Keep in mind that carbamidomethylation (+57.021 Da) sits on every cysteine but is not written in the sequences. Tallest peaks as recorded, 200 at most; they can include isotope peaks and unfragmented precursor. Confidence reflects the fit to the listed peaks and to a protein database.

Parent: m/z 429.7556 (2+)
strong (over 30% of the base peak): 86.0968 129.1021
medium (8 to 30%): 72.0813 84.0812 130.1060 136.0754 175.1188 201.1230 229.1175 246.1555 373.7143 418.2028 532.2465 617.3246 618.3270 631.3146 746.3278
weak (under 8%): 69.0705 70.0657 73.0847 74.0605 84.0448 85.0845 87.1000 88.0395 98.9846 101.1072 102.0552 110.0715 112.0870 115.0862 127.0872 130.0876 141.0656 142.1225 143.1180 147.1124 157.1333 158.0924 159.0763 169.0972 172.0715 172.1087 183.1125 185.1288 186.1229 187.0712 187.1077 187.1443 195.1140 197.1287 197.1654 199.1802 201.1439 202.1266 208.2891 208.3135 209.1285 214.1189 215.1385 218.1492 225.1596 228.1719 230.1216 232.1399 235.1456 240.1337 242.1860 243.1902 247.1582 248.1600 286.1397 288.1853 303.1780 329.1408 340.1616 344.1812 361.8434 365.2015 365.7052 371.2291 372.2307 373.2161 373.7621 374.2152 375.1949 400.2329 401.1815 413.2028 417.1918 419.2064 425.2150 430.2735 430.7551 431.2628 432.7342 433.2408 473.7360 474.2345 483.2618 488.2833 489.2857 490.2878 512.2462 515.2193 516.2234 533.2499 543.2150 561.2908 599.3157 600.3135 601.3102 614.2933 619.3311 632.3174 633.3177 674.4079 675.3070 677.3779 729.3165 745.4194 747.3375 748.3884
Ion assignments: 175.1188 y1+, 246.1555 y2+, 375.1949 y3+, 488.2833 y4+, 617.3246 y5+, 745.4194 y6+, 373.2161 y6++, 242.1860 b2+, 371.2291 b3+, 158.0924 y1-NH3+, 599.3157 y5-H2O+, 225.1596 b2-NH3+, 84.0448 imm. E-H2O, 84.0812 imm. K-NH3, 86.0968 imm. L/I, 101.1072 imm. K, 102.0552 imm. E, 112.0870 imm. R-NH3, 85.0845 imm. K-NH3 isotope, 87.1000 imm. L/I isotope, 247.1582 y2+ isotope, 248.1600 y2+ 2nd isotope
Leading candidate: LKELEAR, probability 98%
Formula: C37H67N11O12
Theoretical neutral mass: 857.4971 Da
Explained intensity: 30%
Cleavages seen: 6 of 6
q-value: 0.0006
Source protein: Small ribosomal subunit protein uS2 (rpsB, A0A9R0NTT9)
Residues: 114-120

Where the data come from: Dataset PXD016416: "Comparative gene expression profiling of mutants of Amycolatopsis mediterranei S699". Taxon: Amycolatopsis mediterranei S699. Experimental condition: material: cells. Digested with trypsin. The mass spectrometer was Q Exactive.